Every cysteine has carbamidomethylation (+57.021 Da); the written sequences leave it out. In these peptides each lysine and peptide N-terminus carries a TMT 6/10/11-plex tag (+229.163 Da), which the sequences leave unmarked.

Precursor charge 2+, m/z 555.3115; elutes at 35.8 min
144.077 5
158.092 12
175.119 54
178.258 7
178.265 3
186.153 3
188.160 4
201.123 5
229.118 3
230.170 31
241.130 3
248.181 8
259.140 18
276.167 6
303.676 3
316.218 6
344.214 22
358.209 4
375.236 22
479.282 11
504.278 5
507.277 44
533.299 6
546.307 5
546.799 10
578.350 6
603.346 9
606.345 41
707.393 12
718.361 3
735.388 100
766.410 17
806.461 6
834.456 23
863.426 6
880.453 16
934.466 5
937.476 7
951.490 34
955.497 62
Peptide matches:
- NYVEVTR	secure, 99%
Molecular formula: C46[13C]4H81N12[15N]O15
Calculated monoisotopic mass: 1108.6080 Da
Mass error: +0.4 ppm
Intensity explained: 73%
Bond coverage: 6 of 6
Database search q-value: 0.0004
Order not fixed by the main ion series: none
Interpreted peaks:
144.077 5 ?
158.092 12 y_1-NH3
175.119 54 y_1
178.258 7 ?
178.265 3 ?
186.153 3 ?
188.160 4 ?
201.123 5 VT internal
229.118 3 VE internal
230.170 31 tag ion
241.130 3 ?
248.181 8 ?
259.140 18 y_2-NH3
276.167 6 y_2
303.676 3 ?
316.218 6 a_1
344.214 22 b_1
358.209 4 y_3-NH3
375.236 22 y_3
479.282 11 a_2
504.278 5 y_4
507.277 44 b_2
533.299 6 ?
546.307 5 p-H2O 2+
546.799 10 p-NH3 2+
578.350 6 a_3
603.346 9 y_5
606.345 41 b_3
707.393 12 a_4
718.361 3 b_4-NH3
735.388 100 b_4
766.410 17 y_6
806.461 6 a_5
834.456 23 b_5
863.426 6 ?
880.453 16 ?
934.466 5 ?
937.476 7 ?
951.490 34 ?
955.497 62 ?

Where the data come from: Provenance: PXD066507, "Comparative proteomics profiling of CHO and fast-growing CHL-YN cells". The biological material was derived from Cricetulus griseus. Recorded for this sample: tmt channels: CHO-K1-IgG cells, CHL-YN-IgG cells, lung tissue (triplicates); fraction: 23. Proteins were proteolysed with trypsin. Spectra were recorded on Orbitrap Fusion Lumos using HCD fragmentation.